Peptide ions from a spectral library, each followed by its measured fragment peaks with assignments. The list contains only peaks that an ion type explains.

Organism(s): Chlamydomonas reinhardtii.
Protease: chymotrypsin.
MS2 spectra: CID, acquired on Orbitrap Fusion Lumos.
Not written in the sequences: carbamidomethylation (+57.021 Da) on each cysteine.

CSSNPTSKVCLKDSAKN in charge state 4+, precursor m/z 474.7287
248.07 17 [b2]
449.14 13 [b4]
470.23 42 [parent-H2O 4+]
470.48 61 [parent-NH3 4+]
483.26 60 [y13 3+]
517.77 18 [y9 2+]
521.27 14 [y14 3+]
534.25 19 [y5]
550.28 100 [y15 3+]
579.29 48 [y16 3+]
588.62 53 [b16 3+]
588.95 64 [b16 3+ isotope]
625.33 68 [y11 2+]
724.38 19 [y13 2+]
Probability: 99%